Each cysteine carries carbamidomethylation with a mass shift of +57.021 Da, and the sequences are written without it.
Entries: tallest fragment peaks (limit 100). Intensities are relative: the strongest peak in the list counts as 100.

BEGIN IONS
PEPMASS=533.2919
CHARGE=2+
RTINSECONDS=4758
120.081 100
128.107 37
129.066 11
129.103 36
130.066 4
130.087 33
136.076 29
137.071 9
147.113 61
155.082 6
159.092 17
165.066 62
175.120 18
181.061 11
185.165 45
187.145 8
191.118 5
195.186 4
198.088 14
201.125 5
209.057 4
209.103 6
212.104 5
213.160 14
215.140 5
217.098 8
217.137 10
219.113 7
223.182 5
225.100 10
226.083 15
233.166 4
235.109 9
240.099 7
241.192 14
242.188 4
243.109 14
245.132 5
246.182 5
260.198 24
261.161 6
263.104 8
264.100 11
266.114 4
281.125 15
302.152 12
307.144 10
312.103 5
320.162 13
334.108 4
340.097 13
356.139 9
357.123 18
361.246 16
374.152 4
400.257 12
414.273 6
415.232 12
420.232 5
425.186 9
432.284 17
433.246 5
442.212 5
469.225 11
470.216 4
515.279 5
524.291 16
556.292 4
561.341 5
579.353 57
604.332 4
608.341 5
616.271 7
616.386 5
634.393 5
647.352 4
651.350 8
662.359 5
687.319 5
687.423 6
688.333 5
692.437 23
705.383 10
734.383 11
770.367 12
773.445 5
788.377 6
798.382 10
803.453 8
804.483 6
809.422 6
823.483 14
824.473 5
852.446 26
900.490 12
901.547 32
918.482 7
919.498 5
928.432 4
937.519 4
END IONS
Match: QNMIFATIK
Confidence: 0.99
Chemical formula: C48H80N12O13S; Theoretical neutral mass: 1064.5689 Da; Mass error: +0.4 ppm; Bonds covered: 8 of 8; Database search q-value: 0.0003; Precursor neutral mass: 1064.569 Da; Order not fixed by the main ion series: none
Fragment annotation:
y(1): 147.113
y(2): 260.198
y(3): 361.246
y(4): 432.284
y(5): 579.353
y(6): 692.437
y(7): 823.483
y(8): 937.519
b(2): 243.109
b(3): 374.152
y(1)-H2O: 129.103
y(1)-NH3: 130.087
y(2)-H2O: 242.188
y(4)-H2O: 414.273
y(5)-H2O: 561.341
b(2)-H2O: 225.100
b(2)-NH3: 226.083
b(3)-H2O: 356.139
b(3)-NH3: 357.123
b(4)-H2O: 469.225
b(7)-H2O: 788.377
precursor-H2O^2+: 524.291
internal-FAT-H2O: 302.152
internal-FAT: 320.162
internal-IFAT: 433.246
F immonium: 120.081

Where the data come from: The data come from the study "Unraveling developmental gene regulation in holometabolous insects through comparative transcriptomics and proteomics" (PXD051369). Source species: Bombyx mori. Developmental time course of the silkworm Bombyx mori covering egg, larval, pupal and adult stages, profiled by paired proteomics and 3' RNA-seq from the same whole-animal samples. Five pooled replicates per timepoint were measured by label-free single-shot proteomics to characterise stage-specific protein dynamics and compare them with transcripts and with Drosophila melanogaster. Recorded for this sample: material: whole animal; time: pupa, day 3 post-pupation; stage: pupa. Digestion: trypsin. Peptides were fragmented with HCD and the spectra were recorded on Orbitrap Exploris 480.